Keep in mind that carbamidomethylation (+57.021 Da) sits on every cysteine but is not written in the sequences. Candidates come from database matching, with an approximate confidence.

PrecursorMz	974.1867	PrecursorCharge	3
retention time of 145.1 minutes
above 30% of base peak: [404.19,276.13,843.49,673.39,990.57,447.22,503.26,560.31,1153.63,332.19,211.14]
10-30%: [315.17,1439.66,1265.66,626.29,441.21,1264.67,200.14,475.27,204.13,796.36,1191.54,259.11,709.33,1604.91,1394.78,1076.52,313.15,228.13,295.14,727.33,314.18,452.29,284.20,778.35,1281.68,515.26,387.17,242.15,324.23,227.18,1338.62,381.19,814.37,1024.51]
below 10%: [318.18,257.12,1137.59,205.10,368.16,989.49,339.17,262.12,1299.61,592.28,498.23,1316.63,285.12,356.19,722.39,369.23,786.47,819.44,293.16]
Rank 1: FQQVPSQQGQTSPLLQYFGILLDQGK - 90%
Mods: none
Monoisotopic mass: 2919.5131 Da
Explained intensity: 80%
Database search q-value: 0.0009
Precursor neutral mass: 2919.538 Da
Residues the ladder does not order: F1-Q2, P5-S12, P13-L14, G25-K26
Annotation:
200.14: internal QV-CO
204.13: y2
205.10: internal FG
211.14: internal PL
227.18: internal LL
228.13: internal QV
242.15: internal LQ
257.12: internal QQ
259.11: b2-NH3
276.13: b2
284.20: internal GIL
295.14: internal PSQ-H2O
313.15: internal PSQ
314.18: y3-H2O
315.17: y3-NH3
318.18: internal FGI
324.23: internal PLL
332.19: y3
356.19: internal QQV
368.16: internal YFG
387.17: b3-NH3
404.19: b3
441.21: internal PSQQ
447.22: y4
452.29: internal PLLQ
475.27: a4
498.23: internal PSQQG
503.26: b4
560.31: y5
626.29: internal PSQQGQ
673.39: y6
786.47: y7
843.49: y8
990.57: y9
1153.63: y10
1264.67: y11-NH3
1265.66: y11-NH3 M+1
1281.68: y11
1316.63: b12
1394.78: y12
1604.91: y14

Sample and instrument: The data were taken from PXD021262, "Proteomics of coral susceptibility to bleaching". Experimental condition: organism: Montipora capitata; material: coral tissue and skeletal matrix. Digestion of the proteins employed trypsin. Fragment spectra were generated by HCD and measured on Q Exactive.